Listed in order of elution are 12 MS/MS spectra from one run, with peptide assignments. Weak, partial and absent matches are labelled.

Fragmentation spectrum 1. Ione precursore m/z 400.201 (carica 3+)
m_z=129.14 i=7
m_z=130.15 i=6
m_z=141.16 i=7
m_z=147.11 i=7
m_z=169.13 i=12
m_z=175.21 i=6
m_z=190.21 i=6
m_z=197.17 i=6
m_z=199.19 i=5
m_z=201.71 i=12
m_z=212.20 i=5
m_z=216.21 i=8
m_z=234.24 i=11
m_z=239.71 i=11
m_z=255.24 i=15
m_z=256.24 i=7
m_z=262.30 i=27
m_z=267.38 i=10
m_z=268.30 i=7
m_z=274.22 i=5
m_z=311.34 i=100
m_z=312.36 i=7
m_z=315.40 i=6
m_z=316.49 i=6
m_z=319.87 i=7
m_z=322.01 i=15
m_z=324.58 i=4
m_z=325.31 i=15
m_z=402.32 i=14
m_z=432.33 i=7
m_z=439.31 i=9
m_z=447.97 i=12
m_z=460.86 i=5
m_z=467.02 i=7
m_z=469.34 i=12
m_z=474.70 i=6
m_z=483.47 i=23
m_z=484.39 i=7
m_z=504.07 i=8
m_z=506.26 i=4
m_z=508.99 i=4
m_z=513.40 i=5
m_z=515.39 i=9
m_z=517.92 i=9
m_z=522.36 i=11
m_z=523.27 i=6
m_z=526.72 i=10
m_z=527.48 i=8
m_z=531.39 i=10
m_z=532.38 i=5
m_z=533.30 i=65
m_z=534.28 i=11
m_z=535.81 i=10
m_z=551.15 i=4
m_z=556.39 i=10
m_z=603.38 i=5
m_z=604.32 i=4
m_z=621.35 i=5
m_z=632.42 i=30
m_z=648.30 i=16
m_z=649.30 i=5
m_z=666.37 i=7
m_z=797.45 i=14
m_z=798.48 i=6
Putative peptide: HEK[+57.0215]VDMPASK - 0.65
Matched peaks:
* 533.30 = y5
* 483.47 = b8++
* 648.30 = y6
* 797.45 = b6
* 402.32 = y4
* 447.97 = b7++
* 201.71 = y4++
* 234.24 = y2
* 534.28 = y5 isotope
* 522.36 = y9-H2O++
* 526.72 = b9++
* 531.39 = y9++
* 267.38 = y5++
* 517.92 = b9-H2O++
* 216.21 = y2-H2O
* 129.14 = y1-H2O
* 666.37 = b5
* 147.11 = y1
* 467.02 = y8++
* 798.48 = b6 isotope
* 649.30 = y6 isotope

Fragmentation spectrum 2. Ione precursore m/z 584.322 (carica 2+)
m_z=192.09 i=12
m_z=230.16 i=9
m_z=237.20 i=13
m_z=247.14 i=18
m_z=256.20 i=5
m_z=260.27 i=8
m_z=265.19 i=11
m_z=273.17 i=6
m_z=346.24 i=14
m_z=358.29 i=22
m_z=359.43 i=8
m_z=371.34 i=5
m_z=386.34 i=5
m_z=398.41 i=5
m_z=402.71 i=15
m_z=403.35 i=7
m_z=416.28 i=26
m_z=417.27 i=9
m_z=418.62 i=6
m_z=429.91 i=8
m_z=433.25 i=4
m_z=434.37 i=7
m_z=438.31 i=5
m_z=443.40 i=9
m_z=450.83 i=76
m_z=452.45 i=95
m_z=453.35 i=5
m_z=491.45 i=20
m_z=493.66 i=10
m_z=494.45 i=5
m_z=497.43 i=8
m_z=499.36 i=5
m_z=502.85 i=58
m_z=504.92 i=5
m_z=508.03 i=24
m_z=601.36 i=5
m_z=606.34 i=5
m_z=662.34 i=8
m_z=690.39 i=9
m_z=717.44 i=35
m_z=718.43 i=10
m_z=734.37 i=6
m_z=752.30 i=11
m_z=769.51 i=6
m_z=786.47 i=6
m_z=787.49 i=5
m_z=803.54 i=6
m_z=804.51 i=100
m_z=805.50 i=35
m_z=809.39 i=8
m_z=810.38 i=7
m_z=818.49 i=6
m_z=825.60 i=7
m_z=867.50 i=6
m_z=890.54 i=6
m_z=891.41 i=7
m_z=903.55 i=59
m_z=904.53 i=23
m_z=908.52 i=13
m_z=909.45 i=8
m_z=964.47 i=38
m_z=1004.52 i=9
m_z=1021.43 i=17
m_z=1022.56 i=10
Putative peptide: YTVSK[+57.0215]GSQIK - 0.70
Matched peaks:
* 804.51 = y7
* 452.45 = y8++
* 903.55 = y8
* 502.85 = y9++
* 805.50 = y7 isotope
* 717.44 = y6
* 904.53 = y8 isotope
* 247.14 = b2-H2O
* 1021.43 = b9
* 402.71 = y7++
* 346.24 = b3-H2O
* 237.20 = a2
* 908.52 = b8
* 265.19 = b2
* 1022.56 = b9 isotope
* 718.43 = y6 isotope
* 443.40 = y8-H2O++
* 1004.52 = y9 or b9-NH3
* 260.27 = y2
* 909.45 = b8 isotope
* 891.41 = b8-NH3
* 890.54 = b8-H2O
* 786.47 = y7-H2O
* 371.34 = y3-NH3
* 433.25 = b4-H2O

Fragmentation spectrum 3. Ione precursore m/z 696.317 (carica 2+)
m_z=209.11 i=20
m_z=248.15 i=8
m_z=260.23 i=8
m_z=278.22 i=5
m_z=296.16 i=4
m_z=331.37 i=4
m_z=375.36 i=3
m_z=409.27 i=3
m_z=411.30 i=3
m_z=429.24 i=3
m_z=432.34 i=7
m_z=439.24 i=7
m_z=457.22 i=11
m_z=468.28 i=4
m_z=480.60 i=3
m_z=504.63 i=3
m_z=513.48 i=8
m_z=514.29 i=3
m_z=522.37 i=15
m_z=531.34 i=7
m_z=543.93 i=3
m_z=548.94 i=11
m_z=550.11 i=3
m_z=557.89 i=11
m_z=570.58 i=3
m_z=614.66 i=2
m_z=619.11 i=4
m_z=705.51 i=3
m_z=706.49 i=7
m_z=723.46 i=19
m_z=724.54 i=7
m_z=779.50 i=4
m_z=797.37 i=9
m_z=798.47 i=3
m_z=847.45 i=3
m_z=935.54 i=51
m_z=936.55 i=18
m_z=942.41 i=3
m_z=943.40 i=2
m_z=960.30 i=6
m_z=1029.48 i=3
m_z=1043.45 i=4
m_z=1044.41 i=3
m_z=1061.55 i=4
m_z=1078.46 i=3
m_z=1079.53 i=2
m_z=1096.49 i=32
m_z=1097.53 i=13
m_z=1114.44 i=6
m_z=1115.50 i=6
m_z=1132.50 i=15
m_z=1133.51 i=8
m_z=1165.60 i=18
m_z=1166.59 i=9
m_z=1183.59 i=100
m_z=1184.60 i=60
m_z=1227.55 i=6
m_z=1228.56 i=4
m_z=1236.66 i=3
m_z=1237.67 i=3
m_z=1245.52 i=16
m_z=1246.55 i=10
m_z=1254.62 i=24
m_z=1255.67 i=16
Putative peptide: HASC[+57.0215]PDQ[+0.9840]YTALK - 0.75
Matched peaks:
* 1183.59 = y10
* 1184.60 = y10 isotope
* 1096.49 = y9
* 1254.62 = y11
* 209.11 = b2
* 1165.60 = y10-H2O
* 936.55 = y8
* 1255.67 = y11 isotope
* 1245.52 = b11
* 522.37 = b9-H2O++
* 1132.50 = b10
* 1097.53 = y9 isotope
* 557.89 = b10-H2O++
* 548.94 = y9++
* 1246.55 = b11 isotope
* 797.37 = b7
* 260.23 = y2
* 1133.51 = b10 isotope
* 706.49 = y6-H2O
* 432.34 = y4
* 1114.44 = b10-H2O
* 960.30 = b8
* 1227.55 = b11-H2O
* 278.22 = b3-H2O
* 1043.45 = b9-H2O
* 296.16 = b3
* 1061.55 = b9
* 331.37 = y3
* 798.47 = b7 isotope
* 1236.66 = y11-H2O
* 1078.46 = y9-H2O
* 942.41 = b8-H2O

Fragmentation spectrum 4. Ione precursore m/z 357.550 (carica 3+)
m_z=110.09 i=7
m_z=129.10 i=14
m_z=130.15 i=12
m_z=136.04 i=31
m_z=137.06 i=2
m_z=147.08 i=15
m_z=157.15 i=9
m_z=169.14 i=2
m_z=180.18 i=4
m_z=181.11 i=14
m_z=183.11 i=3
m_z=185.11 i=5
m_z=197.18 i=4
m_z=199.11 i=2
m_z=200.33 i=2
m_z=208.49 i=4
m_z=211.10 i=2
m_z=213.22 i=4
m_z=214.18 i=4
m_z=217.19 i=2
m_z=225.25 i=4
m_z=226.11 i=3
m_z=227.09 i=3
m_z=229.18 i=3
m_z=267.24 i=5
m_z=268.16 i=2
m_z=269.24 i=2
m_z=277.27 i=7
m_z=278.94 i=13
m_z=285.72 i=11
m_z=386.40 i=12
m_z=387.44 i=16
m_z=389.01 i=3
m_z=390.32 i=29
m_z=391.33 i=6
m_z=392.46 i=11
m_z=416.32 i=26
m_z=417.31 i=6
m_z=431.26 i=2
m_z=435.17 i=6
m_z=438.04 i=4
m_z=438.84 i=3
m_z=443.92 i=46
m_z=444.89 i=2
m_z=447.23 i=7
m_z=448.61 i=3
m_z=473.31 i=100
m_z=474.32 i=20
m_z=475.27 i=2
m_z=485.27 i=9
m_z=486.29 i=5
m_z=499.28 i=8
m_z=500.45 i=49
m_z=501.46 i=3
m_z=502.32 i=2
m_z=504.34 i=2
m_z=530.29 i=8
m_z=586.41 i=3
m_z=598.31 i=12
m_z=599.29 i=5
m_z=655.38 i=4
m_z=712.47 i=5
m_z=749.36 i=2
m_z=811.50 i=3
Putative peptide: ALHYIGGVLK - 0.99
Molecular formula: C51H83N13O12
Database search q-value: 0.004
Matched peaks:
* 473.31 = y5
* 500.45 = y9++
* 443.92 = y8++
* 136.04 = Y immonium
* 416.32 = y4
* 474.32 = y5 isotope
* 147.08 = y1
* 129.10 = y1-H2O
* 598.31 = b5
* 485.27 = b4
* 157.15 = a2
* 110.09 = H immonium
* 417.31 = y4 isotope
* 185.11 = b2
* 712.47 = b7
* 599.29 = b5 isotope
* 655.38 = b6
* 586.41 = y6
* 811.50 = b8
* 749.36 = y7

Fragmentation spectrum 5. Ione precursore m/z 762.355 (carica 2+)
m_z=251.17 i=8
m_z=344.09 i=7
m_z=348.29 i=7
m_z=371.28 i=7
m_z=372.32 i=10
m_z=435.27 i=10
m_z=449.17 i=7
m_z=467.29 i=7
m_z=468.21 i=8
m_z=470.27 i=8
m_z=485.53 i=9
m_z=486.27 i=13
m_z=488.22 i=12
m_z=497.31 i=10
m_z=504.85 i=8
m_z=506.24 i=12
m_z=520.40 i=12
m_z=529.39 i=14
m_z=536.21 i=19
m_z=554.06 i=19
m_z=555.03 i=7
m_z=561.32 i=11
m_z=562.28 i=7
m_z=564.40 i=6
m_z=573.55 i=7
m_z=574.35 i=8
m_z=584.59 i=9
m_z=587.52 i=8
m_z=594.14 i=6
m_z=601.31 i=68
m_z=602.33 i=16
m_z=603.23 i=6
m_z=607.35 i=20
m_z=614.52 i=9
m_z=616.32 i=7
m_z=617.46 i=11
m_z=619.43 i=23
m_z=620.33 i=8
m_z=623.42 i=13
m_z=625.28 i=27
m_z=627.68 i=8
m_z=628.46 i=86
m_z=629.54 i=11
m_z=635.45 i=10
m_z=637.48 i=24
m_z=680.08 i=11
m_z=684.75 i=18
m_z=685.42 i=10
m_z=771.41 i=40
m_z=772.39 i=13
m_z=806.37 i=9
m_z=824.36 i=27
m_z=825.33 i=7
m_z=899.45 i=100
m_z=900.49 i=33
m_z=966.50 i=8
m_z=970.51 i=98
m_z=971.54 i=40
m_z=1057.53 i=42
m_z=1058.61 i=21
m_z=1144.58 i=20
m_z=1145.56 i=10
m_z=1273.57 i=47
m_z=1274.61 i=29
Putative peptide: IRDTDVAQASSEMT - 0.99
Molecular formula: C60H102N18O26S
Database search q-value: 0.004
Matched peaks:
* 899.45 = b8
* 970.51 = b9
* 601.31 = b5
* 1273.57 = b12
* 1057.53 = b10
* 771.41 = b7
* 971.54 = b9 isotope
* 900.49 = b8 isotope
* 1274.61 = b12 isotope
* 625.28 = y6
* 824.36 = y8
* 637.48 = b12++
* 1058.61 = b10 isotope
* 1144.58 = b11
* 607.35 = y6-H2O
* 536.21 = y5-H2O
* 602.33 = b5 isotope
* 529.39 = b10++
* 772.39 = b7 isotope
* 486.27 = b4
* 1145.56 = b11 isotope
* 806.37 = y8-H2O
* 251.17 = y2
* 468.21 = b4-H2O
* 825.33 = y8 isotope
* 467.29 = y4
* 449.17 = y4-H2O

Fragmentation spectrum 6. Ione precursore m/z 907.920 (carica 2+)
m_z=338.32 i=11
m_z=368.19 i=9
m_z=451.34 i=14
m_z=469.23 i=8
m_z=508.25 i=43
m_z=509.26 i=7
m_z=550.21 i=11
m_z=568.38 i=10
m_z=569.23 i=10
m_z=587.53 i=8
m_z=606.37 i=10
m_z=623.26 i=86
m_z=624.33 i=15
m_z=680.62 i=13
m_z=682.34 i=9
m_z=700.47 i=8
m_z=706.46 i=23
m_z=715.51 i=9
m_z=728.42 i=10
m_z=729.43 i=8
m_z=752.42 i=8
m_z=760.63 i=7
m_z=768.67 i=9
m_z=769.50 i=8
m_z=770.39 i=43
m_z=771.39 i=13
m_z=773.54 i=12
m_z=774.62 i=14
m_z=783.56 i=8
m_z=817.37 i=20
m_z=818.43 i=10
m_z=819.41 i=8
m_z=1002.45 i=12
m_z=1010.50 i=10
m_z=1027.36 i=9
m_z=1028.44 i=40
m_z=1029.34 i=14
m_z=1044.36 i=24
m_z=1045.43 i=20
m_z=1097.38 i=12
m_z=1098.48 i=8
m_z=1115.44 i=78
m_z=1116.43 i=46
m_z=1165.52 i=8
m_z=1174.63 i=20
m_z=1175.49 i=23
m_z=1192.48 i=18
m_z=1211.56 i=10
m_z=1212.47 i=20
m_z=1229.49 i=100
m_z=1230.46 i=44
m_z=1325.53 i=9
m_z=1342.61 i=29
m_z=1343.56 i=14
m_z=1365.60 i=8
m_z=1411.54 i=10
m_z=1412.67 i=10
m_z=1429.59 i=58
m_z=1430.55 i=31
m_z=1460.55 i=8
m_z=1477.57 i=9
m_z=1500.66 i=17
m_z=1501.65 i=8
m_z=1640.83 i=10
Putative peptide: VNTASLNSEEM[+15.9949]N[+0.9840]GLYR - 0.95
Molecular formula: C74H119N21O30S
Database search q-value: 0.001
Matched peaks:
* 1229.49 = y10
* 623.26 = y5
* 1115.44 = y9
* 1429.59 = y12
* 1116.43 = y9 isotope
* 1230.46 = y10 isotope
* 770.39 = y6
* 508.25 = y4
* 1028.44 = y8
* 1430.55 = y12 isotope
* 1342.61 = y11
* 1175.49 = b11-NH3
* 706.46 = y12-H2O++
* 1212.47 = y10-NH3
* 1192.48 = b11
* 1500.66 = y13
* 624.33 = y5 isotope
* 451.34 = y3
* 1029.34 = y8 isotope
* 1343.56 = y11 isotope
* 771.39 = y6 isotope
* 606.37 = y10-H2O++ or y5-NH3
* 569.23 = b6-NH3
* 568.38 = b6-H2O
* 1640.83 = b15
* 1477.57 = b14
* 368.19 = b4-H2O
* 1027.36 = b10-H2O
* 1325.53 = y11-NH3
* 682.34 = b7-H2O
* 715.51 = y12++
* 700.47 = b7
* 1460.55 = b14-NH3
* 752.42 = y6-H2O
* 1501.65 = y13 isotope
* 509.26 = y4 isotope

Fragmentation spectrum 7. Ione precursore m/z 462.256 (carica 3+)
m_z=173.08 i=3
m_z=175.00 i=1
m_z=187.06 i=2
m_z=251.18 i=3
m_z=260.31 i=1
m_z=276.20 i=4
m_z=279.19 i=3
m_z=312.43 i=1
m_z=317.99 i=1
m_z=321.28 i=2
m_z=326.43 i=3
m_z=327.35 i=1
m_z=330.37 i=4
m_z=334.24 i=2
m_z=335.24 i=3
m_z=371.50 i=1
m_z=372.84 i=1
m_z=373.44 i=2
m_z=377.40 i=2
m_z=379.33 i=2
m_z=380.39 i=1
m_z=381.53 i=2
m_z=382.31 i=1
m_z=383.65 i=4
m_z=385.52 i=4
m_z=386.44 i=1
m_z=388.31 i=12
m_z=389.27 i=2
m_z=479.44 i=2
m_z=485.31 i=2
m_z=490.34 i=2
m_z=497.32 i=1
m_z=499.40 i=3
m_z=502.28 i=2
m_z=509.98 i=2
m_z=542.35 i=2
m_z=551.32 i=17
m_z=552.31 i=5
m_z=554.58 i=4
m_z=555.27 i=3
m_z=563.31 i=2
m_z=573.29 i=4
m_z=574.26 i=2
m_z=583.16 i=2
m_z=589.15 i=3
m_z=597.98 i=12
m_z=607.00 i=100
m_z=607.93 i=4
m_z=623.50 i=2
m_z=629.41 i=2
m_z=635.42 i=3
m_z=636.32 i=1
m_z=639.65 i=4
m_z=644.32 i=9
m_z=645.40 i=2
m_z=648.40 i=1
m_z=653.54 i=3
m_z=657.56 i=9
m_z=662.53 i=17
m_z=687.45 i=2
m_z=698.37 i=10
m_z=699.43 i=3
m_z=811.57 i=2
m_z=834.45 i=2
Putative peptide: ATSQK[+58.0055]LFYGALK - 0.70
Matched peaks:
* 607.00 = y10++
* 551.32 = y5
* 388.31 = y4
* 597.98 = y10-H2O++
* 698.37 = y6
* 657.56 = y11++
* 552.31 = y5 isotope
* 276.20 = y5++
* 173.08 = b2
* 699.43 = y6 isotope
* 389.27 = y4 isotope
* 687.45 = b6

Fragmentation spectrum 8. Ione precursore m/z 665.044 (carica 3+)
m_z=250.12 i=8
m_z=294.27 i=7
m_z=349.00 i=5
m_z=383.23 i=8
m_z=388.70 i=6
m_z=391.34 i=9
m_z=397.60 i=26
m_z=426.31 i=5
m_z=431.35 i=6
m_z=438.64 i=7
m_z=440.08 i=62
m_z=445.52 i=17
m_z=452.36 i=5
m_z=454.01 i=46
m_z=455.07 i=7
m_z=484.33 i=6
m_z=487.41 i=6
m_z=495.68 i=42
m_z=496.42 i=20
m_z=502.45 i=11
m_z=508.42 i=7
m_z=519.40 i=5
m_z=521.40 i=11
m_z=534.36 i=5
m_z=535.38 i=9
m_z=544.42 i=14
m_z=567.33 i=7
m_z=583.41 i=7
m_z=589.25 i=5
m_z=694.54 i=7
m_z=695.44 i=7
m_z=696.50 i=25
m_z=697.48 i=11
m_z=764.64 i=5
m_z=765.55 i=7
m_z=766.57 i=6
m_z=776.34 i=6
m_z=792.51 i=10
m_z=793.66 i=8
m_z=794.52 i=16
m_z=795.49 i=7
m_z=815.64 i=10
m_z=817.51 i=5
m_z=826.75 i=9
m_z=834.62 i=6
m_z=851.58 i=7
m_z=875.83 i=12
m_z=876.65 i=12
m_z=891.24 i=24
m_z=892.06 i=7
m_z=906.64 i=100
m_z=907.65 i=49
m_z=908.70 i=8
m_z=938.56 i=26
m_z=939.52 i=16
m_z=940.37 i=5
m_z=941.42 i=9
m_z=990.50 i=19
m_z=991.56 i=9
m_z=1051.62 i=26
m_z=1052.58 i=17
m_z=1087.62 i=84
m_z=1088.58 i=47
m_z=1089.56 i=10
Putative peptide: IVGK[+57.0215]IQPLPPQEDGAVFK - 0.70
Matched peaks:
* 906.64 = b8
* 1087.62 = y10
* 907.65 = b8 isotope
* 1088.58 = y10 isotope
* 454.01 = b8++
* 495.68 = y9++
* 397.60 = b7++
* 696.50 = b6
* 891.24 = y16++
* 990.50 = y9
* 544.42 = y10++
* 502.45 = b9++
* 521.40 = y5
* 697.48 = b6 isotope
* 991.56 = y9 isotope
* 535.38 = y10-H2O++
* 383.23 = y7++
* 294.27 = y2

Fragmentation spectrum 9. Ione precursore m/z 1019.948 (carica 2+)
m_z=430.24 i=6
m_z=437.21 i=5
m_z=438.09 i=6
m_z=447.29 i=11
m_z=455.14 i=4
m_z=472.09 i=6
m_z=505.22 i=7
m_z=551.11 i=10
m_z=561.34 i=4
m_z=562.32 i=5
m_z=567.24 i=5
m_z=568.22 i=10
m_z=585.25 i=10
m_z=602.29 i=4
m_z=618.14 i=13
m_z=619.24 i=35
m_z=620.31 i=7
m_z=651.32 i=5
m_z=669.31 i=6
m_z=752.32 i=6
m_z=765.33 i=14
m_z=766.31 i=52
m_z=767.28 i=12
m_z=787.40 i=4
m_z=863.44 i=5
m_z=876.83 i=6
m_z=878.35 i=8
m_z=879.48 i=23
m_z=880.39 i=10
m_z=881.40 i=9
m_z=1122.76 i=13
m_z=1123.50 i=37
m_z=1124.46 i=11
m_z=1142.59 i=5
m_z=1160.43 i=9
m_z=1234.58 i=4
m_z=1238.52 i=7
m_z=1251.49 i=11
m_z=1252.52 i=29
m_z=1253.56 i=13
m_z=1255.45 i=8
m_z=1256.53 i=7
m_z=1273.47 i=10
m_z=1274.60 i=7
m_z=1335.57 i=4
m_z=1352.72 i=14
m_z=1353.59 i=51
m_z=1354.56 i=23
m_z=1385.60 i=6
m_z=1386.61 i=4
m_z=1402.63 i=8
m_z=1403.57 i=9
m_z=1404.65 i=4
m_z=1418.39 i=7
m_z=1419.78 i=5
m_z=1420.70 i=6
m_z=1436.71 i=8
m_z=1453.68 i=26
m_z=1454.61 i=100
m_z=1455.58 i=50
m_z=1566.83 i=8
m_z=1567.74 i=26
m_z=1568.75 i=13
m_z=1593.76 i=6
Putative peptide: NGDGQITTEDELFGN[+0.9840]QGDK - 0.90 or NGDGQITTEDELFGNQ[+0.9840]GDK - 0.05
The peaks do not settle the modification site.
Molecular formula: C83H127N23O37
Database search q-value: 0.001
Matched peaks (top candidate):
* 1454.61 = y13
* 766.31 = y7
* 1353.59 = y12
* 1455.58 = y13 isotope
* 1123.50 = y10
* 619.24 = y6
* 1252.52 = y11
* 1567.74 = y14
* 879.48 = y8
* 1354.56 = y12 isotope
* 1253.56 = y11 isotope
* 1568.75 = y14 isotope
* 767.28 = y7 isotope
* 447.29 = y4
* 1124.46 = y10 isotope
* 585.25 = b6
* 880.39 = y8 isotope
* 1273.47 = b12
* 568.22 = b6-NH3
* 1160.43 = b11
* 1403.57 = b13-NH3
* 1255.45 = b12-H2O
* 1436.71 = y13-H2O
* 1402.63 = b13-H2O
* 620.31 = y6 isotope
* 1274.60 = b12 isotope
* 1420.70 = b13
* 669.31 = b7-NH3
* 876.83 = y16++
* 430.24 = y4-NH3
* 472.09 = b5
* 1142.59 = b11-H2O
* 567.24 = b6-H2O
* 1404.65 = b13-NH3 isotope
* 1335.57 = y12-H2O
* 455.14 = b5-NH3
* 602.29 = y6-NH3
* 1234.58 = y11-H2O
* 787.40 = b8

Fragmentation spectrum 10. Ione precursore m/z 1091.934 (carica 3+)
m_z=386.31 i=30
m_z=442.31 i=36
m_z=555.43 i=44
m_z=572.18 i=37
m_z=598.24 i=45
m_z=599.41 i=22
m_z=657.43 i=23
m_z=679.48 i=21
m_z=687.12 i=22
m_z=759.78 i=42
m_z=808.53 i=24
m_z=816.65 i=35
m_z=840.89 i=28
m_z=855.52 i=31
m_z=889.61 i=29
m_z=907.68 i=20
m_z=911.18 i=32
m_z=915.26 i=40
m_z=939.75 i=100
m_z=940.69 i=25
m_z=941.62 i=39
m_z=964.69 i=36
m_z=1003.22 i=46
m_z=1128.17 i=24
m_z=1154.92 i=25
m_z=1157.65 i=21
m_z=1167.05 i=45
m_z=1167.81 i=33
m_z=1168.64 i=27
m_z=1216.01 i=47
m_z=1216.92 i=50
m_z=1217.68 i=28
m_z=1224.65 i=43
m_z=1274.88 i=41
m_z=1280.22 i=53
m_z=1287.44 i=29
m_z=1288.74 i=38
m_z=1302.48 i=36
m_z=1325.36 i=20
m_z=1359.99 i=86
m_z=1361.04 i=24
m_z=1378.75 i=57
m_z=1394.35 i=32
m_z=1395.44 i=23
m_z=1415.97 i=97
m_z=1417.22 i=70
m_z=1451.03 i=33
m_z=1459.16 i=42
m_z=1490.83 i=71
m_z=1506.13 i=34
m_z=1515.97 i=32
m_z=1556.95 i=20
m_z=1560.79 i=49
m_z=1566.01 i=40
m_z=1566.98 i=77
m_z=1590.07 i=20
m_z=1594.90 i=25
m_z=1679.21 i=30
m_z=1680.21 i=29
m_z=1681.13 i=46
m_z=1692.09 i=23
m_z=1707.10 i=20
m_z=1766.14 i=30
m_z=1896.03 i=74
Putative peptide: ELLELVELEVRELLSKYEFPGDDIPVVK at M+2 - 0.90
Molecular formula: C151H243N33O47
Matched peaks:
* 939.75 = y9 or b8
* 1415.97 = b24++
* 1378.75 = y12
* 1216.01 = b20++
* 1167.05 = y20++ or b19++
* 555.43 = y5
* 1459.16 = y25++
* 1566.01 = b13
* 442.31 = y4
* 1394.35 = y24++
* 1679.21 = b14
* 1766.14 = b15
* 1680.21 = b14 isotope
* 808.53 = b7-H2O
* 679.48 = b6-H2O
* 1707.10 = y15

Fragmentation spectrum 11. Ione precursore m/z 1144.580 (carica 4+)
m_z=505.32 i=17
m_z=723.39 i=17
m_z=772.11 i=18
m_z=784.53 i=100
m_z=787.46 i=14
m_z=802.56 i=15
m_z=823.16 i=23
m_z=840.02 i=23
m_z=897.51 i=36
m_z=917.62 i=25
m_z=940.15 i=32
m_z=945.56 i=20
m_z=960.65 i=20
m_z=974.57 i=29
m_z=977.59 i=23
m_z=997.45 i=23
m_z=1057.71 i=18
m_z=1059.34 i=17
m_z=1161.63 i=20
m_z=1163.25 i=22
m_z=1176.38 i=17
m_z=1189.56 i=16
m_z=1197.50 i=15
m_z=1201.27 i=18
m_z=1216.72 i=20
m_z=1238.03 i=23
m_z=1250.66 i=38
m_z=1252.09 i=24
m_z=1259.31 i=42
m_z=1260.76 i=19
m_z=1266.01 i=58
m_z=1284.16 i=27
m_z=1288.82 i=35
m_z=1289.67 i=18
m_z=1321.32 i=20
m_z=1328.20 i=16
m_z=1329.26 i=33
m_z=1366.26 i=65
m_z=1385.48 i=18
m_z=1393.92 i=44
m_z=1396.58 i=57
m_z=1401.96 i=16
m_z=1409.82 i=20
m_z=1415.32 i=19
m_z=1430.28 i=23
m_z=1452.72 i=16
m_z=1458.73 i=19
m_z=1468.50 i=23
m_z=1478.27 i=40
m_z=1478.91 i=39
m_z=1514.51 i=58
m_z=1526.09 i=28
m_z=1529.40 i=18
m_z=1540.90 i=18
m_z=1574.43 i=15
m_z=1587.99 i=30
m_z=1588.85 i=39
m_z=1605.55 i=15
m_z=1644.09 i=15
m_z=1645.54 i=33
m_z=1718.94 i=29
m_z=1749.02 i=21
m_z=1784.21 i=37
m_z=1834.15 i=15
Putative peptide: AFNFDGEFNVANRGMIEFVEVLKLDVAFLYDLLGASQEHR at M+1 - 0.75
Matched peaks:
* 784.53 = y7
* 1396.58 = y24++
* 1478.27 = b26++
* 1250.66 = b22++
* 897.51 = y8
* 1288.82 = y11
* 1718.94 = y15
* 917.62 = y16++
* 1216.72 = y32+++
* 1289.67 = y11 isotope
* 1401.96 = y12
* 1644.09 = b29++
* 1834.15 = y16

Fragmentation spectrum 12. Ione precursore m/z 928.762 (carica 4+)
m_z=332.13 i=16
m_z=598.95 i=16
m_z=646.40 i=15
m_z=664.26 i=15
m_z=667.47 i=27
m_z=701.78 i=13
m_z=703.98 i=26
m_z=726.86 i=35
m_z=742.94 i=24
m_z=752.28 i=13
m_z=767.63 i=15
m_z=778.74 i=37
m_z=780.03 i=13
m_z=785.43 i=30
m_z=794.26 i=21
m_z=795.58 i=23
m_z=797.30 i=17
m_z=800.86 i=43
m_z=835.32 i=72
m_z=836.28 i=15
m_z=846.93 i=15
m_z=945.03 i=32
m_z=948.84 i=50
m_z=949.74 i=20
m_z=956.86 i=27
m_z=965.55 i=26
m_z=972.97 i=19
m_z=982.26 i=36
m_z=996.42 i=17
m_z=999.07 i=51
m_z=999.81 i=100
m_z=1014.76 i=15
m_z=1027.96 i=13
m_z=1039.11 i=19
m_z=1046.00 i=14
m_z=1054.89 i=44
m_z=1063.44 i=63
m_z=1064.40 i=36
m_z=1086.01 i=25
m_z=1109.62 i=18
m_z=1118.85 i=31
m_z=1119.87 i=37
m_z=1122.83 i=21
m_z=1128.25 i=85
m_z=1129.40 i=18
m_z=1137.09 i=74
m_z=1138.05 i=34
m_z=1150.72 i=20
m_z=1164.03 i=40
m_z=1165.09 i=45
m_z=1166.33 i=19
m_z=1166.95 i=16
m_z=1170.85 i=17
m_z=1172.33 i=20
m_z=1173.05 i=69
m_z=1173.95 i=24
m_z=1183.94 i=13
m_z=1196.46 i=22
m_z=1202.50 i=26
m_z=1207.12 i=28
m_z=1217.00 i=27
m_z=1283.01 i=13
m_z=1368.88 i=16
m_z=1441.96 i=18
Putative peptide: KIEEIISVIDDIAFQTNLLALNAAVEAARAGEQGK at M+1 - 0.75 or KIEEIISVIDDIAFQTNLLALN[+0.9840]AAVEAARAGEQGK - 0.05
Matched peaks (top candidate):
* 1137.09 = y22++
* 835.32 = y17++
* 1063.44 = y21++
* 999.07 = y20++
* 948.84 = y19++
* 778.74 = y16++
* 965.55 = b17++
* 742.94 = y15++
* 794.26 = b14++
* 1172.33 = y23++
* 1170.85 = b21++
* 1368.88 = b12
* 332.13 = y3

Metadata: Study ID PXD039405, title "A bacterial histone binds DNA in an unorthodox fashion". Experimental condition: organism: Bdellovibrio bacteriovorus; material: cells; extract: sucrose gradient top fraction (soluble cytosolic proteins); method: LTQ Orbitrap Velos, CID, 120 min stepped gradient. Protease for the digest: trypsin. Ions fragmented via CID. Low-resolution MS/MS; allow 0.5 m/z on fragment masses.